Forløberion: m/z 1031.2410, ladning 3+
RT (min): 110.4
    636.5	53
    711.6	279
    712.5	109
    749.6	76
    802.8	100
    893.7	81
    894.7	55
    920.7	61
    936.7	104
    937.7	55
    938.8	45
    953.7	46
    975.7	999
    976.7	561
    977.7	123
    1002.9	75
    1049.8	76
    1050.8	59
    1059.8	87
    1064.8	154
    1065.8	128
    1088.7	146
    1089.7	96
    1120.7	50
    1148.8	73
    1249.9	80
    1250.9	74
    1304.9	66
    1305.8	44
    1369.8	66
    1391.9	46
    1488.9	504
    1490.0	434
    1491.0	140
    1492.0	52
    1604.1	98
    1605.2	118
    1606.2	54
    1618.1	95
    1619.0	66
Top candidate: AAIVTVRPQKPLSIEPSSEIPELGSFAVR (90%)
PTMs: none
Elemental formula: C139H231N37O42
Intensity explained: 78%
Backbone bonds with an ion: 11 of 28
Neutral mass: 3090.701 Da
Order not fixed by the main ion series: A1-R7, P8-Q9, P11-I14, S18-E19, P21-E22, G24-R29
Identified fragments: 636.5 y6; 711.6 b7; 712.5 b7 iso1; 749.6 y7; 802.8 b15^2; 936.7 b9; 937.7 b9 iso1; 975.7 y9; 976.7 y9 iso1; 1002.9 b19^2; 1064.8 b10; 1065.8 b10 iso1; 1088.7 y10; 1089.7 y10 iso1; 1304.9 y12; 1305.8 y12 iso1; 1391.9 y13; 1488.9 y14; 1490.0 y14 iso1; 1604.1 b15; 1605.2 b15 iso1; 1618.1 y15; 1619.0 y15 iso1

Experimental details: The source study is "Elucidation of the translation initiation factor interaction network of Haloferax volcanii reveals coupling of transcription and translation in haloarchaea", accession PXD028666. Sample origin: Haloferax volcanii. Recorded for this sample: material: cytoplasmic extract, nickel affinity eluate; extract: His6-tag co-affinity isolation, tryptic digest. Proteins were digested with trypsin. Instrument and fragmentation method: LTQ Orbitrap Velos, CID. Fragment masses are of low resolution, good to about 0.5 m/z.